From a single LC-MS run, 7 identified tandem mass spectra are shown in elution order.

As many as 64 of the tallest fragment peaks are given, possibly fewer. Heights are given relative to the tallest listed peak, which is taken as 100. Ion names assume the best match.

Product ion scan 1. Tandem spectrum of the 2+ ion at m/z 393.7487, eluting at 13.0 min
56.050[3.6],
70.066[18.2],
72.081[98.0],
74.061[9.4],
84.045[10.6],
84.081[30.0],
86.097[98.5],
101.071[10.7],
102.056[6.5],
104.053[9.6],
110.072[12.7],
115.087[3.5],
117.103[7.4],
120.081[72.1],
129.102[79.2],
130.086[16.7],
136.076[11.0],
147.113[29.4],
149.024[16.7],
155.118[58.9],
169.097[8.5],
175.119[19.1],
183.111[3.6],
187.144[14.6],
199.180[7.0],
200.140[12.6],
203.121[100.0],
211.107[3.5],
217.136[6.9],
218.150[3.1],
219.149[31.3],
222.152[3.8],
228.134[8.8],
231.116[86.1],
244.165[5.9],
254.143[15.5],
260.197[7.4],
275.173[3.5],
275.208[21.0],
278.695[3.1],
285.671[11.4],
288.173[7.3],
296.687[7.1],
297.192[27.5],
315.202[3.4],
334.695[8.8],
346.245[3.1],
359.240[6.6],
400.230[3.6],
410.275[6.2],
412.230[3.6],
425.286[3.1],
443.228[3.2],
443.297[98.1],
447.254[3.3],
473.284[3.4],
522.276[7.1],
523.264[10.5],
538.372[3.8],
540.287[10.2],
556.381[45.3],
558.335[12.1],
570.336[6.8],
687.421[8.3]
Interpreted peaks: imm(P) = 70.066, imm(V) = 72.081, imm(K-NH3) = 84.081, imm(L/I) = 86.097, imm(M) = 104.053, y1-H2O = 129.102, y1-NH3 = 130.086, y1 = 147.113, internal-PA = 169.097, internal-AK = 200.140, a2 = 203.121, y4^2 = 222.152, b2 = 231.116, y2 = 275.208, y5^2 = 278.695, internal-PAK = 297.192, y3 = 346.245, internal-IPAK = 410.275, y4-H2O = 425.286, y4 = 443.297, y5 = 556.381, y6 = 687.421
Proposed sequence: VMIPAKK
Certainty: 95%
Chemical formula: C36H67N9O8S; Calculated mass: 785.4833 Da

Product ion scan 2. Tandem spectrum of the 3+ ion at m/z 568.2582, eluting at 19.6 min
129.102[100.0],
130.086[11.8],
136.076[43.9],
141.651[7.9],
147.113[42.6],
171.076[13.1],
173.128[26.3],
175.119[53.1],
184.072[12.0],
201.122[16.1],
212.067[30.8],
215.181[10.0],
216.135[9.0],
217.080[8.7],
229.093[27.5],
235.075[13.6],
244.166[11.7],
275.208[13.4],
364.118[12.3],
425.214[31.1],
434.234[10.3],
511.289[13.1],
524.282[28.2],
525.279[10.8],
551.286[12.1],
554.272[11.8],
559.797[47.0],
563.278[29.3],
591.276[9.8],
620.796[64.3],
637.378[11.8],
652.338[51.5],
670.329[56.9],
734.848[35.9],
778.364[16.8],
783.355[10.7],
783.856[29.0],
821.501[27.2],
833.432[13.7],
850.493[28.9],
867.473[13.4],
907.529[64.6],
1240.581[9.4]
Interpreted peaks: imm(Y) = 136.076, b2-CH4SO = 171.076, y1 = 175.119, internal-SK = 216.135, internal-SE = 217.080, b2 = 235.075, b3 = 364.118, y3 = 425.214, y7^2 = 434.234, y4 = 524.282, y9-H2O^2 = 554.272, y9^2 = 563.278, y10^2 = 620.796, y5 = 652.338, y11^2 = 670.329, y12^2 = 734.848, y13^2 = 778.364, y7 = 867.473, y10 = 1240.581
Proposed sequence: M[+15.9949]SEVDEESKQVSYR
Certainty: 99%
Chemical formula: C69H111N19O29S; Calculated mass: 1701.7516 Da

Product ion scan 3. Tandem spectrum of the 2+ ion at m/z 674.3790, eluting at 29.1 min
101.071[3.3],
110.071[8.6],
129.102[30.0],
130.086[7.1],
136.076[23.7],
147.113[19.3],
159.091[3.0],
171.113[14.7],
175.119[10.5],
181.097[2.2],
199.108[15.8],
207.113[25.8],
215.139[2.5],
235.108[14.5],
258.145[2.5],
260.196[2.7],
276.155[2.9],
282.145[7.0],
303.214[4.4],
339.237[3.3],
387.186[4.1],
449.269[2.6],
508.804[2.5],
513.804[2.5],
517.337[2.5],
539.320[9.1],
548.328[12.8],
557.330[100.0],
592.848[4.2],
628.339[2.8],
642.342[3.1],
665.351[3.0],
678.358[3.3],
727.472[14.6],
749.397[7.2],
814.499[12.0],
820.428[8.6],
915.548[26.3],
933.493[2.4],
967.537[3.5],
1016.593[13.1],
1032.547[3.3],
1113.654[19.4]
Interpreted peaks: y1-H2O = 129.102, y1-NH3 = 130.086, imm(Y) = 136.076, y1 = 147.113, internal-PT-CO = 171.113, internal-PT-H2O = 181.097, internal-PT = 199.108, a2 = 207.113, b2 = 235.108, y2-H2O = 258.145, y2 = 276.155, internal-PLK = 339.237, internal-PTTS = 387.186, y8-H2O^2 = 449.269, y9^2 = 508.804, y4 = 517.337, y10-H2O^2 = 548.328, y10^2 = 557.330, y11^2 = 592.848, y6 = 727.472, y7 = 814.499, y8 = 915.548, y9 = 1016.593, y10 = 1113.654
Proposed sequence: YAPTTSPLKIEK
Certainty: 99%
Chemical formula: C62H102N14O19; Calculated mass: 1346.7446 Da

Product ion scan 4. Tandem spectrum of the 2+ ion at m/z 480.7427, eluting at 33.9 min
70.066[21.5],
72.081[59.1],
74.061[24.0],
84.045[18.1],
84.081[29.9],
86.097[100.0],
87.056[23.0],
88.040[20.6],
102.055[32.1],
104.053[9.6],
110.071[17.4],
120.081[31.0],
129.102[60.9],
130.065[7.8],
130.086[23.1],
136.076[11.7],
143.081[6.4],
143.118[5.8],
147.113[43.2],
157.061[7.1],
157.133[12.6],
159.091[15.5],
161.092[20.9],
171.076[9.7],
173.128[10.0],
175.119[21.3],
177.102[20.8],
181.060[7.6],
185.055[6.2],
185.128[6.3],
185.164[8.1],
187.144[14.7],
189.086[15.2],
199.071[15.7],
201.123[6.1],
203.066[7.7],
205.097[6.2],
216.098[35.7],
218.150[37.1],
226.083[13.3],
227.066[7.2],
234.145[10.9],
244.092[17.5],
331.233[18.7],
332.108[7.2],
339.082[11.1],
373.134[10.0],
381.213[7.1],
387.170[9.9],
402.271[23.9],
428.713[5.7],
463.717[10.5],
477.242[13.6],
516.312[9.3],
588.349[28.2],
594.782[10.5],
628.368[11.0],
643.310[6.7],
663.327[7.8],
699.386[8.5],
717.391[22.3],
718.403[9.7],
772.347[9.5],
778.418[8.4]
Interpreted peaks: imm(E-H2O) = 84.045, imm(K-NH3) = 84.081, imm(L/I) = 86.097, a1 = 87.056, imm(E) = 102.055, y1-H2O = 129.102, y1-NH3 = 130.086, y1 = 147.113, imm(W) = 159.091, y2-NH3 = 201.123, a2 = 216.098, y2 = 218.150, b2-H2O = 226.083, b2-NH3 = 227.066, b2 = 244.092, y3 = 331.233, b3 = 373.134, y4 = 402.271, y5 = 588.349, y6-H2O = 699.386, y6 = 717.391
Proposed sequence: NEEWALAK
Certainty: 95%
Chemical formula: C43H65N11O14; Calculated mass: 959.4712 Da

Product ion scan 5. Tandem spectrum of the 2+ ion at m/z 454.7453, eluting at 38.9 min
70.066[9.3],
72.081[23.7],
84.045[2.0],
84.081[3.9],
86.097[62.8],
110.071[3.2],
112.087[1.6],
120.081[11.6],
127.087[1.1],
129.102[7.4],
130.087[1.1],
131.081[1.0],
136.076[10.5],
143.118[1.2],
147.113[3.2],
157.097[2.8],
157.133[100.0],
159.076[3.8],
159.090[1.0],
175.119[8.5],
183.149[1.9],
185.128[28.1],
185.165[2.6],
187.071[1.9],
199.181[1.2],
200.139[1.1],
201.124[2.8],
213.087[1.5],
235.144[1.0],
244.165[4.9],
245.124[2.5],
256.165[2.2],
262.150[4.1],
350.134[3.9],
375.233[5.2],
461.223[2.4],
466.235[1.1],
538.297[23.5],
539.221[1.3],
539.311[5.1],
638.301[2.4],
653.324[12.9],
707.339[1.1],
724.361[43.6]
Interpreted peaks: imm(L/I) = 86.097, imm(R-NH3) = 112.087, imm(Y) = 136.076, a2 = 157.133, internal-AD-CO = 159.076, y1 = 175.119, b2 = 185.128, internal-AD = 187.071, internal-LS = 201.124, y2-NH3 = 245.124, b3 = 256.165, y2 = 262.150, internal-ADY = 350.134, y3 = 375.233, y4 = 538.297, y5 = 653.324, y6-NH3 = 707.339, y6 = 724.361
Proposed sequence: AIADYLSR
Certainty: 95%
Chemical formula: C40H65N11O13; Calculated mass: 907.4763 Da

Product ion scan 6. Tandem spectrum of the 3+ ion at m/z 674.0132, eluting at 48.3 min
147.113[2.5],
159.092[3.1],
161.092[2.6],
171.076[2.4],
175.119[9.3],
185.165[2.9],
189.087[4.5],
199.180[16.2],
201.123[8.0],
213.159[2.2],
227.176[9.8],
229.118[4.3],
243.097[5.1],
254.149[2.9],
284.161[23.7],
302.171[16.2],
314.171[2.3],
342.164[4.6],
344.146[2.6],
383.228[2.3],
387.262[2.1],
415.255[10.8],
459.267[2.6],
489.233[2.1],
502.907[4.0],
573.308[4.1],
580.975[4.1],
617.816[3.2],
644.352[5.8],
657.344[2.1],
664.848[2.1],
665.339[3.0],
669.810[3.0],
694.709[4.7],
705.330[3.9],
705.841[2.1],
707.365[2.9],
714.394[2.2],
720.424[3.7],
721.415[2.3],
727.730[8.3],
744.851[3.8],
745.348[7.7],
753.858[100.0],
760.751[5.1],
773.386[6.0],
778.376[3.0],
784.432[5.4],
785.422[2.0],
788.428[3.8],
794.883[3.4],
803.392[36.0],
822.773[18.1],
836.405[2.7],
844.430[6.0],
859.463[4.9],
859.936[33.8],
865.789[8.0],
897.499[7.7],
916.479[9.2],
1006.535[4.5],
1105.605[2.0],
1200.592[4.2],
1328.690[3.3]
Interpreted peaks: imm(W) = 159.092, a2 = 161.092, b2-H2O = 171.076, y1 = 175.119, internal-IV-CO = 185.165, b2 = 189.087, internal-II-CO = 199.180, internal-IV = 213.159, internal-II = 227.176, b3-H2O = 284.161, b3 = 302.171, a4 = 387.262, b4 = 415.255, b13^2 = 657.344, y12^2 = 669.810, y13^2 = 705.330, y6 = 707.365, b8-H2O = 721.415, y14-H2O^2 = 744.851, y14-NH3^2 = 745.348, y14^2 = 753.858, y15-NH3^2 = 794.883, y15^2 = 803.392, y7 = 836.405, y16^2 = 859.936, y17^2 = 916.479
Proposed sequence: STIIVPAGSSRDEGWAAFR
Certainty: 99%
Chemical formula: C89H138N26O28; Calculated mass: 2019.0174 Da

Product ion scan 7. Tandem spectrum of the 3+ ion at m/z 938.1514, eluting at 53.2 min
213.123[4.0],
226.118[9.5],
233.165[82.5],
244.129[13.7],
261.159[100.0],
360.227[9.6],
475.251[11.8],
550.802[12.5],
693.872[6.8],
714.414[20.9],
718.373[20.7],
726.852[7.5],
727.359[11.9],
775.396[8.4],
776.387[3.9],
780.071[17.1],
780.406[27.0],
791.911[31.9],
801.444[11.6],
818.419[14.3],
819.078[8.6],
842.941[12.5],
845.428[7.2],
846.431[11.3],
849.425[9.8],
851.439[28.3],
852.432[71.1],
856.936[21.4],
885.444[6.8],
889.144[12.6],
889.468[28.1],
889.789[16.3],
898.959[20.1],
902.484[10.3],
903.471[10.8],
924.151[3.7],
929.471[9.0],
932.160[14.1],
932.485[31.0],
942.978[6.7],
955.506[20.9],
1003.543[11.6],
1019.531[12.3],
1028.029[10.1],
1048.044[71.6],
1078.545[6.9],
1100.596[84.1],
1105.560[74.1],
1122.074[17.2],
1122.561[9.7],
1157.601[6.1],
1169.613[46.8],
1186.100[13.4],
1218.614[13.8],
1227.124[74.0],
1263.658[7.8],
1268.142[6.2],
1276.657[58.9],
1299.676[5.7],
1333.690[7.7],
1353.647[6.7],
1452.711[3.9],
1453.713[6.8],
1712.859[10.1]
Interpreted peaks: a2 = 233.165, y4-NH3^2 = 244.129, b2 = 261.159, y10^2 = 550.802, b12^2 = 693.872, y6 = 714.414, b13^2 = 775.396, y13^2 = 791.911, y7 = 801.444, y14^2 = 849.425, y22^3 = 851.439, b14^2 = 856.936, y15^2 = 898.959, y8 = 902.484, p-H2O^3 = 932.160, p-NH3^3 = 932.485, y9 = 1003.543, y10 = 1100.596, y11 = 1263.658, y22-NH3^2 = 1268.142, y22^2 = 1276.657, b14 = 1712.859
Proposed sequence: FLIDKDGQVVDRYYPTTSPLSLER
Certainty: 90%
Chemical formula: C127H198N32O40; Calculated mass: 2811.4443 Da

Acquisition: Digestion was done with trypsin. Mass spectrometer: Q Exactive HF.